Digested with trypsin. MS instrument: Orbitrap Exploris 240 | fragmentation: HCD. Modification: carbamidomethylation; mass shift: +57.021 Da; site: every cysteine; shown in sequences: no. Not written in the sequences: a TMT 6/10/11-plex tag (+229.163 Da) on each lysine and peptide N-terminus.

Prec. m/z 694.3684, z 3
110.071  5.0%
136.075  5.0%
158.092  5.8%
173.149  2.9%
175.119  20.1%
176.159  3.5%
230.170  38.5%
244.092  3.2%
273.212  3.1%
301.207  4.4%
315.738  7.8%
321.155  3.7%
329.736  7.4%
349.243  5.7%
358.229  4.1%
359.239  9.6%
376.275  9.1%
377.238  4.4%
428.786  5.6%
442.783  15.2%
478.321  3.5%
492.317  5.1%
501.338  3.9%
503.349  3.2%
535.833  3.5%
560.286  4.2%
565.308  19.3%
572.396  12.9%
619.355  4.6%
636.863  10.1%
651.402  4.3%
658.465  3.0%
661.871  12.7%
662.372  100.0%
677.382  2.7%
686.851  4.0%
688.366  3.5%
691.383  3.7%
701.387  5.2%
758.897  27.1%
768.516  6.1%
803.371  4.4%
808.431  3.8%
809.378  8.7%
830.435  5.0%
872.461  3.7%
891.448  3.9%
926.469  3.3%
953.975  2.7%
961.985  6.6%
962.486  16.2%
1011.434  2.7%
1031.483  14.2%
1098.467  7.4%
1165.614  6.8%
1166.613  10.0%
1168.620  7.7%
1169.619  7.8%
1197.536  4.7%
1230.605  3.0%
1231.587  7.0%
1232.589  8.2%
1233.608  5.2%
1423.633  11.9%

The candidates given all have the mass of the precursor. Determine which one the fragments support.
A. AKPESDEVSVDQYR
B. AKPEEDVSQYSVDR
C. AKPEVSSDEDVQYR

C fits best.

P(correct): 99%
Peak annotations:
mz,ion
175.12,y1+
565.31,y4+
809.38,y6+
1011.43,y8+
1098.47,y9+
1197.54,y10+
1423.63,y12+
301.21,b1+
658.47,b2+
329.74,b2++
442.78,b4++
492.32,b5++
535.83,b6++
636.86,b8++
701.39,b9++
758.90,b10++
808.43,b11++
872.46,b12++
158.09,y1-NH3+
321.16,y2-NH3+
273.21,a1+
688.37,precursor-H2O+++
136.08,imm Y
230.17,tag ion